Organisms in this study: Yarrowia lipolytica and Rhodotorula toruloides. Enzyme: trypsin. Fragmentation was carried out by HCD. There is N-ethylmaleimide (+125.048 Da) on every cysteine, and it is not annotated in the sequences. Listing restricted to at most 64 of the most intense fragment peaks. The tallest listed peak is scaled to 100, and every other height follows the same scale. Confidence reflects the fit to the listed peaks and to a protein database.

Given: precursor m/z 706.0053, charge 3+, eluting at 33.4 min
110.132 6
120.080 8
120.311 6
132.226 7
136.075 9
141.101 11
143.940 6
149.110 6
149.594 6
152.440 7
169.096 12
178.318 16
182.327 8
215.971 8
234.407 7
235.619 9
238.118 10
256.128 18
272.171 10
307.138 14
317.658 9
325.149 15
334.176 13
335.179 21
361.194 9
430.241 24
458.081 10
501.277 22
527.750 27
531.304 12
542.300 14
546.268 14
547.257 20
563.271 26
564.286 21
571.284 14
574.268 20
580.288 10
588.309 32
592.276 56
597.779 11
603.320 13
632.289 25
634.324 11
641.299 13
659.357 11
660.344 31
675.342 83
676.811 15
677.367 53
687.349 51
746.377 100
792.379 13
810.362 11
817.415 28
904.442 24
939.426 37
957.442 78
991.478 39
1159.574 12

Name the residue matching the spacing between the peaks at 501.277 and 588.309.
For a gap of 87.032, the match is serine (S), with residue mass 87.032.

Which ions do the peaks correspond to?
272.171 is y2; 430.241 is y4; 501.277 is y5; 588.309 is y6; 675.342 is y7; 746.377 is y8; 817.415 is y9; 904.442 is y10; 991.478 is y11; 1159.574 is y13; 580.288 is y13(2+); 957.442 is b10; 527.750 is b11(2+); 563.271 is b12(2+); 571.284 is y6-NH3; 325.149 is b4-H2O; 939.426 is b10-H2O; 597.779 is b13-H2O(2+); 641.299 is b14-H2O(2+); 676.811 is b15-H2O(2+); 141.101 is int(PA-CO); 169.096 is int(PA); 238.118 is int(PSA-H2O); 256.128 is int(PSA); 120.080 is imm(F)

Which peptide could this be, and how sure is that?
SPSAAHSATFPASSAASSASAPR
Estimated confidence: very high, 98%

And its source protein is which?
non-specific serine/threonine protein kinase (RHTO0S_24e01772g, A0A061BMN4, Rhodotorula toruloides), residues 696 to 718; it is shared, with other genes numbering 1.

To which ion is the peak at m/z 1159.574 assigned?
What appears at m/z 1159.574 is y13, namely the last 13 residues (PASSAASSASAPR), charge 1+.

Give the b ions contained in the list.
b10, b11 and b12.